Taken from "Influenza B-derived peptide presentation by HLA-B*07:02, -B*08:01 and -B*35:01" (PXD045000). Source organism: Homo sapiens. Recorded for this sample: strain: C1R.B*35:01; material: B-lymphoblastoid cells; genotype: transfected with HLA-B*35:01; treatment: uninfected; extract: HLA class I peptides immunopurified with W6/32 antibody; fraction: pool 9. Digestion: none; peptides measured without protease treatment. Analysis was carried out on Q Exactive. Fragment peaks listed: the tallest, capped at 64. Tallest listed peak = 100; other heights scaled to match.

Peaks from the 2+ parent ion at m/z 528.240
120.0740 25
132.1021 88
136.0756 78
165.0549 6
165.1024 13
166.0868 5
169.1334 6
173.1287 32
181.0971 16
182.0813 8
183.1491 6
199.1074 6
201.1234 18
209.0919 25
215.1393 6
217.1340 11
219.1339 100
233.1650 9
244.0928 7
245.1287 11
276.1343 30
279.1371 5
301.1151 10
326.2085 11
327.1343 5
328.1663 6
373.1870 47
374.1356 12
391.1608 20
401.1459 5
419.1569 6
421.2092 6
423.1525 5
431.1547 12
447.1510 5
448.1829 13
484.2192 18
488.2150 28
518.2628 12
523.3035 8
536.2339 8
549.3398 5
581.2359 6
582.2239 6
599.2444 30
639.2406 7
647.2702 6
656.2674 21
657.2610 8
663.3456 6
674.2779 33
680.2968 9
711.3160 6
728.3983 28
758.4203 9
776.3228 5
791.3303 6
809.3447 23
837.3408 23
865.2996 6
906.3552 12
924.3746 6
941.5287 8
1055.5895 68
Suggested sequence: EPFQDGYSL (0.90)
Modifications: none; Chemical formula: C48H66N10O17; Monoisotopic mass: 1054.4607 Da; Intensity explained: 62%; Bonds covered: 3 of 8; Protein match: Serine/threonine-protein kinase 17A (STK17A, Q9UEE5); Measured neutral mass: 1054.465 Da
Explained peaks:
y2 219.1339
y1 132.1021
imm(Y) 136.0756
int(PFQ) 373.1870
b6 674.2779
int(FQ) 276.1343
b5-H2O 599.2444
int(PFQD) 488.2150
b2-H2O 209.0919
b7 837.3408
a7 809.3447
b6-H2O 656.2674
int(FQD) 391.1608
b4-H2O 484.2192
y2-H2O 201.1234
int(FQDG) 448.1829
b8-H2O 906.3552
int(PF) 245.1287
int(PF-CO) 217.1340
int(QDG) 301.1151
y5-H2O 536.2339
int(QD) 244.0928
y4-H2O 421.2092
b8 924.3746
a2 199.1074
int(DGYS) 423.1525